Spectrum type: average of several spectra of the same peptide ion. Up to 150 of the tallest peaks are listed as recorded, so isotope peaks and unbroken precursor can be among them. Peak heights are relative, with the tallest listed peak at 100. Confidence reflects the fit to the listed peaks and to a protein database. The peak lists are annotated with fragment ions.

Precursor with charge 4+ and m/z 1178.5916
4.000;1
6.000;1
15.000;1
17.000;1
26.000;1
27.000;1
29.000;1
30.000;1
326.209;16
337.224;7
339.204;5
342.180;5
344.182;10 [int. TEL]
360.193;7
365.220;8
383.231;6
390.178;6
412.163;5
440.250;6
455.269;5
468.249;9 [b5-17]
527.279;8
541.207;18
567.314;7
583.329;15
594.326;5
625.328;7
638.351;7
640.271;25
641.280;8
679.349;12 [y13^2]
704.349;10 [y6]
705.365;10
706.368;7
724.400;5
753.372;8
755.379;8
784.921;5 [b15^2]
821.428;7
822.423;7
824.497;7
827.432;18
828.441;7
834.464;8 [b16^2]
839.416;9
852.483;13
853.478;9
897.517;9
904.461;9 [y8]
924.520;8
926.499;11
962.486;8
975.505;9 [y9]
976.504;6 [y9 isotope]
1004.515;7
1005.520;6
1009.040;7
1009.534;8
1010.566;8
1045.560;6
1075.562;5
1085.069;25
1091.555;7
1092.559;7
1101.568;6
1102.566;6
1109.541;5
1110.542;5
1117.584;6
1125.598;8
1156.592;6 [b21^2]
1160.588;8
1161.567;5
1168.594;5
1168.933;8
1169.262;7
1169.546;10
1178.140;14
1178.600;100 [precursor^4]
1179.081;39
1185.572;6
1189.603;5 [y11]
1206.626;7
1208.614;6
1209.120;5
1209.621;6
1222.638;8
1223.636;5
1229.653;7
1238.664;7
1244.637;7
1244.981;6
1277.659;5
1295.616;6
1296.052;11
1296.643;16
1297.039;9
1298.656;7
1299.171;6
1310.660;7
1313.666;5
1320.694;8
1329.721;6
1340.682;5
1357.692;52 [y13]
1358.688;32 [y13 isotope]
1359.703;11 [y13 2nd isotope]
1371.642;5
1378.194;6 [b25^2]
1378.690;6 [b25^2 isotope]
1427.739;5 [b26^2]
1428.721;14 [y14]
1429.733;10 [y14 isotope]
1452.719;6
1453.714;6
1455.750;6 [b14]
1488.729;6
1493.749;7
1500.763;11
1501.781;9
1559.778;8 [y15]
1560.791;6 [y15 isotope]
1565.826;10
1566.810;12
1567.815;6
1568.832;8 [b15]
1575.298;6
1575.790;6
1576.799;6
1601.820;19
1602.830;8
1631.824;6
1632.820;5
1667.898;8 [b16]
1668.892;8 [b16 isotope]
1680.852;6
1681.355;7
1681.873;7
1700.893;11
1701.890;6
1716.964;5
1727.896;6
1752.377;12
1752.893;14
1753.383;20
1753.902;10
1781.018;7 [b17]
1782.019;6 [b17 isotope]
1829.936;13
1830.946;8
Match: VQAVSTELGGERIDIVLWDDN(+0.98)PAQFVINAMAPADVASIVVDEDK, 85%
Modified residues: deamidation on N21; Formula: C207H328N52O71S; Share of listed intensity explained: 28%; Bond coverage: 14 of 43; Protein match: Transcription termination/antitermination protein NusA (nusA, P0AFF6); Location: 259-302; Taxon: Escherichia coli

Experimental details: Sample source (organism): Escherichia coli. Fragmentation was carried out by HCD.